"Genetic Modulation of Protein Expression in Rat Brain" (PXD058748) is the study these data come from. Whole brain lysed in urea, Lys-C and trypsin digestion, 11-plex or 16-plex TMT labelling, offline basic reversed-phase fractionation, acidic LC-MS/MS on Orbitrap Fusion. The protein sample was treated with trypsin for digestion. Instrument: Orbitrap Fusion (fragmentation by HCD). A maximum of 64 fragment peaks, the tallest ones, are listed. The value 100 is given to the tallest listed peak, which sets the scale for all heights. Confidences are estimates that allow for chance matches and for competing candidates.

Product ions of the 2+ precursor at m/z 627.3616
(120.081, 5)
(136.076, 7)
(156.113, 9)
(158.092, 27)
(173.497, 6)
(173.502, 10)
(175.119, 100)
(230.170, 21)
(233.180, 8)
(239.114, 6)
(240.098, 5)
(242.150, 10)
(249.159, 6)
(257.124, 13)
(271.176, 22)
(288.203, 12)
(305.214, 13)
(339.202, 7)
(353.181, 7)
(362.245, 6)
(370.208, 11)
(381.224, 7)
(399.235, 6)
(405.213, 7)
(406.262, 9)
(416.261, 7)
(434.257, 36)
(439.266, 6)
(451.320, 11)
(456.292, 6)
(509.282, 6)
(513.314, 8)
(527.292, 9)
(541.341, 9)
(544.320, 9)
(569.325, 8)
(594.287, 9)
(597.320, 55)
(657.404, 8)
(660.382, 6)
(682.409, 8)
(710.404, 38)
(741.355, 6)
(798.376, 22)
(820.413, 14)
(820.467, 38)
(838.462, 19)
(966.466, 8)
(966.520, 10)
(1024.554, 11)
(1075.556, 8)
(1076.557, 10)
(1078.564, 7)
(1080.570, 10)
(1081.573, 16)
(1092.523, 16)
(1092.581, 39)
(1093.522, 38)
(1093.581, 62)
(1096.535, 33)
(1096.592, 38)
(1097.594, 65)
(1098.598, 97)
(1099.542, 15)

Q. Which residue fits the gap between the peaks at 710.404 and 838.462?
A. A gap of 128.058 fits glutamine (Q), residue mass 128.059.

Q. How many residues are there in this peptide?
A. Length: 7 residues.

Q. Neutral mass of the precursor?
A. Computed: 1252.709 Da. Method: (m/z − 1.00728) × 2.

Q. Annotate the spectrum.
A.
| m/z | ion |
|---|---|
| 175.119 | y1 +R |
| 288.203 | y2 +L |
| 416.261 | y3 +Q |
| 544.320 | y4 +Q |
| 657.404 | y5 +I |
| 820.467 | y6 +Y |
| 434.257 | b1 +[+304.2071]-E |
| 597.320 | b2 +Y |
| 710.404 | b3 +I |
| 838.462 | b4 +Q |
| 966.520 | b5 +Q |
| 158.092 | y1-NH3 |
| 271.176 | y2-NH3 |
| 399.235 | y3-NH3 |
| 527.292 | y4-NH3 |
| 406.262 | a1 |
| 569.325 | a2 |
| 682.409 | a3 |
| 370.208 | internal-IQQ |
| 405.213 | internal-YIQ |
| 136.076 | immonium Y |
| 305.214 | cleaved tag |

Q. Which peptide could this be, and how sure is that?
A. [+304.2071]-EYIQQLR (prob. 0.99)

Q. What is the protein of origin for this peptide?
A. Large ribosomal subunit protein uL22m (Mrpl22, P0C2C0), residues 192 to 198.